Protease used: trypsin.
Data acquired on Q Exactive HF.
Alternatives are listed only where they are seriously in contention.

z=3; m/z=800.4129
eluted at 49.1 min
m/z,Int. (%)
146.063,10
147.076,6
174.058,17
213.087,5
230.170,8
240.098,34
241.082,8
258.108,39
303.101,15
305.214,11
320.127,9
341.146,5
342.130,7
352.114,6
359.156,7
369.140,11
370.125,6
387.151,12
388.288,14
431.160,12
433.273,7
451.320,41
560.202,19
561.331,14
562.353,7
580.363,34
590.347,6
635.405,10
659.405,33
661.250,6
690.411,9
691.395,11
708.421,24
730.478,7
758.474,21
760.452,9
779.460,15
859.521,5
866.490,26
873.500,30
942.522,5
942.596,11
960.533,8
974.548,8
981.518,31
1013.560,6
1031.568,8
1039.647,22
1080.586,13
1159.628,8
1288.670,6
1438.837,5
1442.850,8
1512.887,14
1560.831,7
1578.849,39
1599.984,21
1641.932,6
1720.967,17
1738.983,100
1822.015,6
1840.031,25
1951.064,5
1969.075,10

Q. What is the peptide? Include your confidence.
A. [+42.0106]-MEQETPEK[+304.2071]VDSAQEK[+304.2071] [0.99]

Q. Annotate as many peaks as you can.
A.
146.06,a1
174.06,b1
240.10,internal EQ-H2O
258.11,internal EQ
303.10,b2
305.21,whole tag
341.15,internal QET-H2O
359.16,internal QET
369.14,internal EQE-H2O
387.15,internal EQE
431.16,b3
451.32,y1
560.20,b4
562.35,y2-H2O
580.36,y2
659.41,internal PEK[+304.2071]
661.25,b5
690.41,y3-H2O
691.40,y3-NH3
708.42,y3
758.47,internal PEK[+304.2071]V
760.45,internal TPEK[+304.2071]
779.46,y4
866.49,y5
873.50,internal PEK[+304.2071]VD
960.53,internal PEK[+304.2071]VDS
981.52,y6
1080.59,y7
1512.89,y8
1641.93,y9
1720.97,y10-H2O
1738.98,y10
1822.02,y11-H2O
1840.03,y11
1951.06,y12-H2O
1969.08,y12

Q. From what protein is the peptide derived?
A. Jouberin (Ahi1, Q6DTM3), residues 1 to 15 (other genes whose proteins hold it: 1).

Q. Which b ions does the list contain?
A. b1, b2, b3, b4 and b5.

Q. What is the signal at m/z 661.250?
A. Assignment for m/z 661.250: b5, i.e. the first 5 residues (MEQET), charge 1+.